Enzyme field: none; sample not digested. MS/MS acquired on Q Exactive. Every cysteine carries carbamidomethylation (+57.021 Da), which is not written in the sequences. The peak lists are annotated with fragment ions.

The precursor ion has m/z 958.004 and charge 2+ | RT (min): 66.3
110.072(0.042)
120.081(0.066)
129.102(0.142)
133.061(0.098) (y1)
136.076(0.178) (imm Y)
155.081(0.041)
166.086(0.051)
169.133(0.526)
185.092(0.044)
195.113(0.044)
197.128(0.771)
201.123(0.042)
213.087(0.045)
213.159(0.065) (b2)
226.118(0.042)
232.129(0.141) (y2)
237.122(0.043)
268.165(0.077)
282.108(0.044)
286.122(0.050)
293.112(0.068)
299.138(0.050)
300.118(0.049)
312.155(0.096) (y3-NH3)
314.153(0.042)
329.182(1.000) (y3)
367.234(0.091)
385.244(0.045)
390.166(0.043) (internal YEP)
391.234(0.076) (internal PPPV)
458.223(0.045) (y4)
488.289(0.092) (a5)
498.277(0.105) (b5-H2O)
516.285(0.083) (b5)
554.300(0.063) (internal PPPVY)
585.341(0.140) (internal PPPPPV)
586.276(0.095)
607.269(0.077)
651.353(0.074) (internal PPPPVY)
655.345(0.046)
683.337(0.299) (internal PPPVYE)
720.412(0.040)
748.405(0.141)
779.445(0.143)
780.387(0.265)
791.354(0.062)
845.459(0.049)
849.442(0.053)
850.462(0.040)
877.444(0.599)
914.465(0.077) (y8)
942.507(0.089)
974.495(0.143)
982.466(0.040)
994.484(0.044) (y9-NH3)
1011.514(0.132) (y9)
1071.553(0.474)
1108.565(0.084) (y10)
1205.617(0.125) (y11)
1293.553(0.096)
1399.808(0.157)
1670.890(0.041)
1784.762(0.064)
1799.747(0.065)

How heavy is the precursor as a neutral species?
In daltons, 1913.993, from (m/z − 1.00728) × 2.

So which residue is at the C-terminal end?
Asparagine, written N.

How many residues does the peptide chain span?
The peptide is 18 residues long.

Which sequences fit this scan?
{"LVMTAPPPPPPPVYEPVN": 0.99}

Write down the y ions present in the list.
y1, y2, y3, y4, y8, y9, y10 and y11.